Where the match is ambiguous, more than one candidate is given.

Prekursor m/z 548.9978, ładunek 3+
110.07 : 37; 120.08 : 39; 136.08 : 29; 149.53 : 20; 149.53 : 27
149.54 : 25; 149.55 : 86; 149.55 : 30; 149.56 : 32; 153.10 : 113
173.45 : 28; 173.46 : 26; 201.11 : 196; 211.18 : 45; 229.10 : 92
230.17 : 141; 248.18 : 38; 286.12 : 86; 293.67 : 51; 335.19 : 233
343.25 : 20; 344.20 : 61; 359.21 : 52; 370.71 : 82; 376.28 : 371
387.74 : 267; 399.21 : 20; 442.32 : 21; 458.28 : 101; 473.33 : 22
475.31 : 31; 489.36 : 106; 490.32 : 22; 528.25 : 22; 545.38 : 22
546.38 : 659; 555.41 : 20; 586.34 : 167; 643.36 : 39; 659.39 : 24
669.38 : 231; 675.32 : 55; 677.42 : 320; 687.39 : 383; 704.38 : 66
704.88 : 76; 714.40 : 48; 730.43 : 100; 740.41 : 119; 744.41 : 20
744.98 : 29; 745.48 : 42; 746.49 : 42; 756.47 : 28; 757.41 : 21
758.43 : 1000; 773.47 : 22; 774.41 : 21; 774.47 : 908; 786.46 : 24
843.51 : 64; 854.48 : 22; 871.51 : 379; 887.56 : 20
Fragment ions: 201.11 = int PM-CO, 229.10 = int PM, 230.17 = whole tag, 286.12 = int PMG, 359.21 = b1, 376.28 = y1, 387.74 = y5(2+), 399.21 = int IPMG, 458.28 = b2, 489.36 = y2, 546.38 = y3, 586.34 = b3, 659.39 = a4, 669.38 = b4-H2O, 677.42 = y4, 687.39 = b4, 730.43 = a5, 740.41 = b5-H2O, 758.43 = b5, 774.47 = y5, 843.51 = a6, 854.48 = b6-NH3, 871.51 = b6, 887.56 = y6
Ranked matches:
1) (+229.16)-EVQTAIPMGIK(+229.16), 0.99
Calculated mass: 1643.9686 Da; Share of listed intensity explained: 77%; Cleavages seen: 10 of 10; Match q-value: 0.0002; Protein's organism: Homo sapiens; Precursor neutral mass: 1643.972 Da; Residues the ladder does not order: none

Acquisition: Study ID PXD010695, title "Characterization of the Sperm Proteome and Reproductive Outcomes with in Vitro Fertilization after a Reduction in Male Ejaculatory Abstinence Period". The biological source of the sample is Homo sapiens. Experimental condition: material: sperm from semen; clinical group: normal. Digestion protease: trypsin. Precursors were fragmented using HCD; instrument: Orbitrap Fusion.